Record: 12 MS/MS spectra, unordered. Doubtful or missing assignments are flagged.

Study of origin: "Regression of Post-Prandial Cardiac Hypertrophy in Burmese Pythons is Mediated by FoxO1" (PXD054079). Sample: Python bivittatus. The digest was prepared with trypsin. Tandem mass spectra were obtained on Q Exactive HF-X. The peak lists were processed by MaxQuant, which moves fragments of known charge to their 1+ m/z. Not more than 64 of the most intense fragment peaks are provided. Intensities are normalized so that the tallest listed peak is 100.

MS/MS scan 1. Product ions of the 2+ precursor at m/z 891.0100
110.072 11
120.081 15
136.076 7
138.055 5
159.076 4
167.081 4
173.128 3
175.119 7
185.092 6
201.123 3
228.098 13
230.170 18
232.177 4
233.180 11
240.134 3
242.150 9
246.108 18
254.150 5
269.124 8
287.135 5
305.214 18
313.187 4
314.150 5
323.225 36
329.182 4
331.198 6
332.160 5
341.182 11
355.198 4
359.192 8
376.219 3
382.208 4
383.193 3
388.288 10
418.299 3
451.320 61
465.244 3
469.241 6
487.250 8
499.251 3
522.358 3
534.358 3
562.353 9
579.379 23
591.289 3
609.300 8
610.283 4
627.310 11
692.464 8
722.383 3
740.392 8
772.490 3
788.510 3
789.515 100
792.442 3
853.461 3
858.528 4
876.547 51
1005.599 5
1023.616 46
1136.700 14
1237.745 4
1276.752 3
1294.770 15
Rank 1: not identified

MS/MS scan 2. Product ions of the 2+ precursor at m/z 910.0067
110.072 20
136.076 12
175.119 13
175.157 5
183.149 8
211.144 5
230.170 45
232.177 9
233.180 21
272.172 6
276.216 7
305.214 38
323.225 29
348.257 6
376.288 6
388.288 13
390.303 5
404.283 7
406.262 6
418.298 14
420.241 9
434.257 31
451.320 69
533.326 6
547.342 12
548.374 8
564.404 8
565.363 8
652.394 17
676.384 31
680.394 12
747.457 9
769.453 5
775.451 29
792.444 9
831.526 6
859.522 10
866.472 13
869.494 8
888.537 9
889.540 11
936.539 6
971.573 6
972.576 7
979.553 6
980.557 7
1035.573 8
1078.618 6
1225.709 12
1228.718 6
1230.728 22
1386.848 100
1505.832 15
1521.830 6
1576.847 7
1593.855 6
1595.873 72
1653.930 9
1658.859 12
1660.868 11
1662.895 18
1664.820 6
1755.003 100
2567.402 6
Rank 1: no peptide assigned

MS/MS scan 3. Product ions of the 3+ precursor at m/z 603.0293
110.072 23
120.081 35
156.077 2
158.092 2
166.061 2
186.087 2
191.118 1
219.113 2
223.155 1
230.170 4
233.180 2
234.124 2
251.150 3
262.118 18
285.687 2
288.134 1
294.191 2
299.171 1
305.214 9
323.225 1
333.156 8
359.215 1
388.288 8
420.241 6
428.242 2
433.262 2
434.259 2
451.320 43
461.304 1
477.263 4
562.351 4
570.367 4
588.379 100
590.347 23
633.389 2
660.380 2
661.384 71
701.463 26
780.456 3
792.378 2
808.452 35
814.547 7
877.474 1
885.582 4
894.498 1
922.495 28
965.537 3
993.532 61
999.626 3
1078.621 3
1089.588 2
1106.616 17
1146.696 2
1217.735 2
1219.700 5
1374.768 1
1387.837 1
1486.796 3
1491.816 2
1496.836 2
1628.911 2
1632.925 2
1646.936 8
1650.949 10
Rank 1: unknown

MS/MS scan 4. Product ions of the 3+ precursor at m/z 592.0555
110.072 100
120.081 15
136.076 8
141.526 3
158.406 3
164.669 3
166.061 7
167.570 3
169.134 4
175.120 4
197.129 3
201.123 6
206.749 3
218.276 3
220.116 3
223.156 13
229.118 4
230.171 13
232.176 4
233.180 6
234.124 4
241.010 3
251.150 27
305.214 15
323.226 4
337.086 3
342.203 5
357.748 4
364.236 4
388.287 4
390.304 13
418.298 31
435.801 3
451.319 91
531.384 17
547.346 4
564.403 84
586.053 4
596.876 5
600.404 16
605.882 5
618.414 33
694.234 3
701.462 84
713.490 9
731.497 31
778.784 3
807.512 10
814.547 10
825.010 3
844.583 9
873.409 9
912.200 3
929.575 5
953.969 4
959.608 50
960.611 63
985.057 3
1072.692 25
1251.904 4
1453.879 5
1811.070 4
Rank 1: unknown

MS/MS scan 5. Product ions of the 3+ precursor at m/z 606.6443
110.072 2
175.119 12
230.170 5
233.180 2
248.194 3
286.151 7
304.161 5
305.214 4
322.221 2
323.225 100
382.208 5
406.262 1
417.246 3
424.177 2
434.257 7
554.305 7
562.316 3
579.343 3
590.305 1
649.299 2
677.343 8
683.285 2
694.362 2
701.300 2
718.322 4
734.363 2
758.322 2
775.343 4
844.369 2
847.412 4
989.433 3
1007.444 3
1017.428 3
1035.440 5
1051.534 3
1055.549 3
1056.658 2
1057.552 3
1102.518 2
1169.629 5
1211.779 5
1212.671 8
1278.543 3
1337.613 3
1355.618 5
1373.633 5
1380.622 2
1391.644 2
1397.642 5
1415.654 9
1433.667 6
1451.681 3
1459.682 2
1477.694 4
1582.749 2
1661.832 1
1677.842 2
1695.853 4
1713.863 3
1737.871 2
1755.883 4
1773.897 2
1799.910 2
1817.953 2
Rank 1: no reliable match

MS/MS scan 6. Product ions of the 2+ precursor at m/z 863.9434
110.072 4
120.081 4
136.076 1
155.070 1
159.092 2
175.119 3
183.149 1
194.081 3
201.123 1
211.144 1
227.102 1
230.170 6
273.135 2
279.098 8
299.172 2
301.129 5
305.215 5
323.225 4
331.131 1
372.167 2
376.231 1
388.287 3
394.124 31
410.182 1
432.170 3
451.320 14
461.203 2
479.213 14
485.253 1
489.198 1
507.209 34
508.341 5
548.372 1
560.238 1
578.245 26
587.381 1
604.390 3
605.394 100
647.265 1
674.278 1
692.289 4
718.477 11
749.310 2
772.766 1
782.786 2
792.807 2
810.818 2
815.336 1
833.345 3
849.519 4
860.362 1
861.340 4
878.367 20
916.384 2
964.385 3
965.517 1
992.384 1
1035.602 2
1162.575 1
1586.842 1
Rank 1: unidentified

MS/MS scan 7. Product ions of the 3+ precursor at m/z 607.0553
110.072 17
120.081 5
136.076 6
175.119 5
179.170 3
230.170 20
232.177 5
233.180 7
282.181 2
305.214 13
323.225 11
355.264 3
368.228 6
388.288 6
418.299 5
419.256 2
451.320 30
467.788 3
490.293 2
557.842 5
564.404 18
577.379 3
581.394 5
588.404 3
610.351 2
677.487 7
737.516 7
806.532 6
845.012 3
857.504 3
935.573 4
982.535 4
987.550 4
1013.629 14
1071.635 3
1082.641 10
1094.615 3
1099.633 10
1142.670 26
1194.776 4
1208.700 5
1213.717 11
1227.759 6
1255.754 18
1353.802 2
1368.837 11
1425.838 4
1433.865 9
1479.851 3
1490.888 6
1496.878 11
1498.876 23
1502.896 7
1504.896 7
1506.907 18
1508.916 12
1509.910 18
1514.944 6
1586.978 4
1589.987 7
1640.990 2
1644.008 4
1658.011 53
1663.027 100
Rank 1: [TMTpro]-K[TMTpro]FLEELK[TMTpro]
Match probability: 15%
Other candidates: [TMTpro]-K[TMTpro]FIEELK[TMTpro] [15%]; [TMTpro]-K[TMTpro]FELELK[TMTpro] [10%]; something else [60%]
Interpreted peaks (first sequence):
immonium F	120.08
cleaved tag	305.21
y1	451.32
y2	564.40
b1	737.52
y5	935.57
y6	1082.64
a5	1227.76
b5	1255.75
b6	1368.84

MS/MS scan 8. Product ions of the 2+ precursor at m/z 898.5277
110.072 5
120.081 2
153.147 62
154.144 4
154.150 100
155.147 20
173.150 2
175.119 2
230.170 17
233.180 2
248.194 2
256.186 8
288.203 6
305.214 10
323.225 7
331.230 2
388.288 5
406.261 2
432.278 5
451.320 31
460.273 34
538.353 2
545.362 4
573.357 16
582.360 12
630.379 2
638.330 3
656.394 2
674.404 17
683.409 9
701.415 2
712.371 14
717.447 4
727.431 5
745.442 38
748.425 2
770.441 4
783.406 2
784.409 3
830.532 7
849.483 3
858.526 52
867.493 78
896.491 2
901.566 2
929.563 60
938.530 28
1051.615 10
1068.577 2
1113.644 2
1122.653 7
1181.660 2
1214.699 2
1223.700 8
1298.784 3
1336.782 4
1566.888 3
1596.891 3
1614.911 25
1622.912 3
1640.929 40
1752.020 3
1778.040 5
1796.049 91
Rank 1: no peptide assigned

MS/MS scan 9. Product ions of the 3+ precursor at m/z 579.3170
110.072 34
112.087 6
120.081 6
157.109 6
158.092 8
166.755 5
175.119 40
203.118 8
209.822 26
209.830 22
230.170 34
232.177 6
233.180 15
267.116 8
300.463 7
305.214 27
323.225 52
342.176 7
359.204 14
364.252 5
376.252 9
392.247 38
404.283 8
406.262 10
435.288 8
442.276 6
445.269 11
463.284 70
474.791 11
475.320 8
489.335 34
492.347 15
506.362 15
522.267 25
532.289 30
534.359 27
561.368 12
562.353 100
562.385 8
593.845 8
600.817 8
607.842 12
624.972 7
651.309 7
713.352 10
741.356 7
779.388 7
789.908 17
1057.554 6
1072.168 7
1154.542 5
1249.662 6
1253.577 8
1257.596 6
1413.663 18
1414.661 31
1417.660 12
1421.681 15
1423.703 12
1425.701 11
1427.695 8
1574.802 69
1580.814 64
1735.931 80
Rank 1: none found

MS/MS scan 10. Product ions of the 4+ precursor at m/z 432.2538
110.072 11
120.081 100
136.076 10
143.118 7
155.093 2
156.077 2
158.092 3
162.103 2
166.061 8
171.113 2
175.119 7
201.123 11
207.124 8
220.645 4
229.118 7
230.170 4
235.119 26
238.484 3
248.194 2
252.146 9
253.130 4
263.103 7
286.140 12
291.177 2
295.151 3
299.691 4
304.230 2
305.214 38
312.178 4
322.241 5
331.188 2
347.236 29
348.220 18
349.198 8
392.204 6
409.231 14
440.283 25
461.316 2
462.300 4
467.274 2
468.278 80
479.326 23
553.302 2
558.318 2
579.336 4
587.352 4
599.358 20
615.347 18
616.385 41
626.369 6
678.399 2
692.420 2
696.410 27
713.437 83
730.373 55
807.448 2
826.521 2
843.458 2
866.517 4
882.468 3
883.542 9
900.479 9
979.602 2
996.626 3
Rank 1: no reliable match

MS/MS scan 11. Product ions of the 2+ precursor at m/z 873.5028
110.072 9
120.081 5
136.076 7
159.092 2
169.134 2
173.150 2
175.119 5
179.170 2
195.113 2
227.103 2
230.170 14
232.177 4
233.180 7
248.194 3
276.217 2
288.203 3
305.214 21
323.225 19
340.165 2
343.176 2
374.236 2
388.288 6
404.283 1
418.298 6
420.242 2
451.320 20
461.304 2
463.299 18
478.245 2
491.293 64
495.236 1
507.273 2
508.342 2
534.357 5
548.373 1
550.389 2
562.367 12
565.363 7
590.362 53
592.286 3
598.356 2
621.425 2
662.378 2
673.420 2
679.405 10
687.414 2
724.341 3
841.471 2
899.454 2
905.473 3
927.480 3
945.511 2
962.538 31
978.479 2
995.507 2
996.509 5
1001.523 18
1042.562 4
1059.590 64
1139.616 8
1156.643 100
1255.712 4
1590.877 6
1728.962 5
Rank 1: [TMTpro]-WVPPPWNNK[TMTpro]
Match probability: 95%
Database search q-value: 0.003
From protein: NADH dehydrogenase [ubiquinone] iron-sulfur protein 2, mitochondrial (NDUFS2, A0A9F2KV97)
Residues the ladder does not order: P5-W6
Interpreted peaks:
immonium W	159.09
internal-PP	195.11
cleaved tag	305.21
y1	451.32
a1	463.30
internal-PPPW	478.25
b1	491.29
internal-PPWN	495.24
a2	562.37
y2	565.36
b2	590.36
internal-PPPWN	592.29
y3-NH3	662.38
y3	679.41
b3	687.41
y5-NH3	945.51
y5	962.54
y6-NH3	1042.56
y6	1059.59
y7-NH3	1139.62
y7	1156.64
y8	1255.71

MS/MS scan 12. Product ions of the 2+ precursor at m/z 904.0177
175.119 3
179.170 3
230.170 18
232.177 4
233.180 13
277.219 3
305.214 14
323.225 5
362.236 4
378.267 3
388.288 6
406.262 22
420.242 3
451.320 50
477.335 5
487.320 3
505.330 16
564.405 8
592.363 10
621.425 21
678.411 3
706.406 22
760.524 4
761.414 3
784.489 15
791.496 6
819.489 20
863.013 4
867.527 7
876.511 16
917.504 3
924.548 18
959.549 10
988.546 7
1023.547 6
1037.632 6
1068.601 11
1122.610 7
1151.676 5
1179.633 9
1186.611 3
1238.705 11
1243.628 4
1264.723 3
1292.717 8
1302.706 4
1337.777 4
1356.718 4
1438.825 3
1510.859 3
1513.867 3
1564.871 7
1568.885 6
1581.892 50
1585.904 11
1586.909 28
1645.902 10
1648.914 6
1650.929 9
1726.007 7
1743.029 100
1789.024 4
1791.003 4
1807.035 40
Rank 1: [TMTpro]-LSSYLC[Carbamidomethyl]SQLK[TMTpro]
Match probability: 45%
Other candidates: something else [55%]
Interpreted peaks:
cleaved tag	305.21
y1	451.32
a2	477.34
b2-H2O	487.32
b2	505.33
y2	564.41
b3	592.36
b8	1243.63
y8	1302.71
b9	1356.72
p	1807.04